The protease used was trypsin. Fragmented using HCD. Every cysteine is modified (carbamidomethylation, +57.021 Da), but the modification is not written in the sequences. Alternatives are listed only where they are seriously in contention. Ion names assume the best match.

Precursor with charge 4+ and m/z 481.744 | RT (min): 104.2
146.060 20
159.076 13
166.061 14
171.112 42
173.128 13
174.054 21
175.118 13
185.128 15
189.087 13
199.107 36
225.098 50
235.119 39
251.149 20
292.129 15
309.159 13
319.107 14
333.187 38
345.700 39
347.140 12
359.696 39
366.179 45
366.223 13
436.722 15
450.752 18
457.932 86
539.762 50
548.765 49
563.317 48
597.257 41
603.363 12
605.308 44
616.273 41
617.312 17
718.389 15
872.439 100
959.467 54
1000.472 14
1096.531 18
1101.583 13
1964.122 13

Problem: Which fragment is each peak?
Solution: 175.118 = y1 +R; 333.187 = y3 +TG; 617.312 = y5 +HF; 309.159 = y5^2+; 872.439 = y8 +PSA; 436.722 = y8^2+; 959.467 = y9 +S; 1096.531 = y10 +H; 548.765 = y10^2+; 366.179 = y10^3+; 605.308 = y11^2+ +L; 199.107 = b2 +PT; 616.273 = b6; 539.762 = y10-18^2+; 171.112 = a2; 159.076 = SA internal; 189.087 = TS internal; 225.098 = HS internal; 251.149 = LH internal; 319.107 = SCA internal

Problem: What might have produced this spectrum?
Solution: PTSCAVVLHSPSAHFTGR [99%]